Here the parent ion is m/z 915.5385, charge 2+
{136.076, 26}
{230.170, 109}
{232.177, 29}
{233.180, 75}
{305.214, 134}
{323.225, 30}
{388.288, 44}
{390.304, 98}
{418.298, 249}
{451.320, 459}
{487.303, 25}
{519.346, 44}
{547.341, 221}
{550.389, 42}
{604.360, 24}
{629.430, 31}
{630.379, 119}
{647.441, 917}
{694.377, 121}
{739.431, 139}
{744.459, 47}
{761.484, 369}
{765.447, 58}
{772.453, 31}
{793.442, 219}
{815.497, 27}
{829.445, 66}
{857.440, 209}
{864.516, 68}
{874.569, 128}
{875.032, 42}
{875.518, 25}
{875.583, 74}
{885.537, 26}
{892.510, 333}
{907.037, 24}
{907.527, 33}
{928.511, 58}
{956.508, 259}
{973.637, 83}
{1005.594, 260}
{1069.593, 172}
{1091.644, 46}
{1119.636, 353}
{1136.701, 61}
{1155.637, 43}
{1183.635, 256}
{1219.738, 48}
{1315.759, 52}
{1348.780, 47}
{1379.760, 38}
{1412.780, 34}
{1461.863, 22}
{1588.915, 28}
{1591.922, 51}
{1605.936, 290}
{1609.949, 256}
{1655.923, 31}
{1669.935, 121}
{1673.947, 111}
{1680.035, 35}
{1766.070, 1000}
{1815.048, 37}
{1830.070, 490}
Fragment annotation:
451.320 → y1
550.389 → y2
647.441 → y3
761.484 → y4
874.569 → y5
973.637 → y6
1136.701 → y7
1412.780 → y9
418.298 → b1
547.341 → b2
694.377 → b3
857.440 → b4
956.508 → b5
1069.593 → b6
1183.635 → b7
1379.760 → b9
629.430 → y3-H2O
744.459 → y4-NH3
1219.738 → y8-CH4SO
1348.780 → y9-CH4SO
630.379 → b3-CH4SO
793.442 → b4-CH4SO
892.510 → b5-CH4SO
1005.594 → b6-CH4SO
1119.636 → b7-CH4SO
1315.759 → b9-CH4SO
390.304 → a1
519.346 → a2
829.445 → a4
928.511 → a5
1155.637 → a7
1830.070 → prec
136.076 → imm. Y
305.214 → whole tag
ID: (tmtpro)-LEM(ox)YVLNPVK(tmtpro) (0.99)
Modifications: a TMTpro tag on the N-terminus, oxidation on M3 and a TMTpro tag on K10
Chemical formula: C72[13C]14H142N14[15N]4O22S
Explained intensity: 68%
Organism: Rattus norvegicus

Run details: Taxon: Rattus norvegicus. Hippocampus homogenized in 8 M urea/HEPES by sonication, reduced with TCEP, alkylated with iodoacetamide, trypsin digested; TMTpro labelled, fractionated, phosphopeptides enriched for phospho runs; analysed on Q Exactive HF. Sample details: material: hippocampus; time: aged (70 weeks old at start); tmt mix: ethanol gavage and water gavage rats; fraction: 12. The proteins underwent trypsin digestion. Measurements were performed with Q Exactive HF as the instrument.